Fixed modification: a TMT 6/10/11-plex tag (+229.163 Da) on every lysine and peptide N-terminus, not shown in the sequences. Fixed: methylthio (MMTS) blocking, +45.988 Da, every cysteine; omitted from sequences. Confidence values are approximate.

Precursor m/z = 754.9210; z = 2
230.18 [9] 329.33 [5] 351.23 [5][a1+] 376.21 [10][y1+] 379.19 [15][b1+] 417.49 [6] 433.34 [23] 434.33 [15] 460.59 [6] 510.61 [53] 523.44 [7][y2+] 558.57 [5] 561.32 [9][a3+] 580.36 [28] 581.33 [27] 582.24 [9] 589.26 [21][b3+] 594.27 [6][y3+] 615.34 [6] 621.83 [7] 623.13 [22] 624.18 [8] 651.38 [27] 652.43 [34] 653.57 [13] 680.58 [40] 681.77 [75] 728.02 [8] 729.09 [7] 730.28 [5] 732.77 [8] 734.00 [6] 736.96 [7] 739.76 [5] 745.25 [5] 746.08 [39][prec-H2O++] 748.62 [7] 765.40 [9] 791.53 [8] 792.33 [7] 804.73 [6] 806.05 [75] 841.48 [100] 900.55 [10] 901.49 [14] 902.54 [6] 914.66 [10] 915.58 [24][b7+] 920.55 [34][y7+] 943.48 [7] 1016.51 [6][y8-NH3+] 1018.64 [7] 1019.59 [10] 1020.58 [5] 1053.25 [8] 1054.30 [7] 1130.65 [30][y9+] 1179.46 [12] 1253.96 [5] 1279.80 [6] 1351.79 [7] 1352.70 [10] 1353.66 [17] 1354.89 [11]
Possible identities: {"CPLPGTAAFK": "95%"}
Mods: only the fixed ones
Molecular formula: C63[13C]8H115N13[15N]2O16S2
Theoretical neutral mass: 1507.8297 Da
Mass error: -1.5 ppm
Intensity explained: 20%
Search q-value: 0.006

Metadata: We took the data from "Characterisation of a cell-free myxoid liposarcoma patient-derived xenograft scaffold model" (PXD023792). The sample was prepared from Homo sapiens. Conditions of this sample: material: decellularised tumour scaffold; clinical group: myxoid liposarcoma. The proteins had been digested by trypsin. Data were collected with CID fragmentation on Orbitrap Fusion. The fragment scans are low resolution (about ±0.5 m/z).